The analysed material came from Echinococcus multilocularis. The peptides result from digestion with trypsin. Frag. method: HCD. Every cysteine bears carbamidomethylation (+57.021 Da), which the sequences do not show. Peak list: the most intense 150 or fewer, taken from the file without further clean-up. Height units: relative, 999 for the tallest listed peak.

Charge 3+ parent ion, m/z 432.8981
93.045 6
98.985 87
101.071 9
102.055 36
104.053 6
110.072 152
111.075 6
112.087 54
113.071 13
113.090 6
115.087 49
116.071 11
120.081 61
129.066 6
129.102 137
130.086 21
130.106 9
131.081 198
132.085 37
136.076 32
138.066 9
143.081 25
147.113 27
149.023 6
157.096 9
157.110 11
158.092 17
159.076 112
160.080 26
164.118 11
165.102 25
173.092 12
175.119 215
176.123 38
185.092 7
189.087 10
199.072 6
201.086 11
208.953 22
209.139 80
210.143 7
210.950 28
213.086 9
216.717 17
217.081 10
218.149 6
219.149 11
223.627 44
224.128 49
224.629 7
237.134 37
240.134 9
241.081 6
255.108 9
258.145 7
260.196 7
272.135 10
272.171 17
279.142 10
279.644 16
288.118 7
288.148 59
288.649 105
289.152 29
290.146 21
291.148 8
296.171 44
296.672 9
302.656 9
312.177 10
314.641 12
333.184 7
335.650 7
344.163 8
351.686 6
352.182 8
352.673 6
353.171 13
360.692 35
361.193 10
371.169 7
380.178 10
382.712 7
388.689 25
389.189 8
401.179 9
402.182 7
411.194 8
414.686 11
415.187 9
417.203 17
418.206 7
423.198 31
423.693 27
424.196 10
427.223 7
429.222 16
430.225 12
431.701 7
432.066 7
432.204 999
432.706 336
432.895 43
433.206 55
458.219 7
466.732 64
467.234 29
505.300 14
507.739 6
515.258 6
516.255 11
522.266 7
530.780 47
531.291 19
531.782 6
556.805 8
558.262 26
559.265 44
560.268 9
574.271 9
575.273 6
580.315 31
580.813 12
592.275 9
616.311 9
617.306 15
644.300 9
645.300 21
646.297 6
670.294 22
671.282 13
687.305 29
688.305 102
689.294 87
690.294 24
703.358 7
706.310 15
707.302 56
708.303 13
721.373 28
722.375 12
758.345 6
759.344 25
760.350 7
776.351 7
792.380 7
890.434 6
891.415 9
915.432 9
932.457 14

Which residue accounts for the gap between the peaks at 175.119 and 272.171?
The spacing comes out at 97.052. That corresponds to proline (P), residue mass 97.053.

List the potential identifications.
HVKPDEYRPR
Est. probability: 99%
Could also be: -

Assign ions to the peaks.
102.055 [E immonium]; 110.072 [H immonium]; 111.075 [H immonium isotope]; 112.087 [R-NH3 immonium]; 113.090 [R-NH3 immonium isotope]; 136.076 [Y immonium]; 157.110 [y1-H2O]; 158.092 [y1-NH3]; 175.119 [y1]; 176.123 [y1 isotope]; 209.139 [a2]; 210.143 [a2 isotope]; 237.134 [b2]; 272.171 [y2]; 296.171 [y4^2+]; 296.672 [y4^2+ isotope]; 351.686 [y5-H2O^2+]; 352.182 [y5-NH3^2+]; 360.692 [y5^2+]; 361.193 [y5^2+ isotope]; 427.223 [precursor-NH3^3+]; 432.895 [precursor^3+]; 458.219 [y7-NH3^2+]; 466.732 [y7^2+]; 467.234 [y7^2+ isotope]; 522.266 [y8-NH3^2+]; 530.780 [y8^2+]; 580.315 [y9^2+]; 580.813 [y9^2+ isotope]; 703.358 [y5-NH3]; 758.345 [internal PDEYRP]; 915.432 [y7-NH3]; 932.457 [y7]

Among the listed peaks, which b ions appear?
b2.

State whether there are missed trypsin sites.
Count: 0.

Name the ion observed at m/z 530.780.
m/z 530.780 is identified as y8^2+, representing the last 8 residues (KPDEYRPR), charge 2+.

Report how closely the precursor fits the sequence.
theoretical_mz=432.8984; error=-0.8 ppm.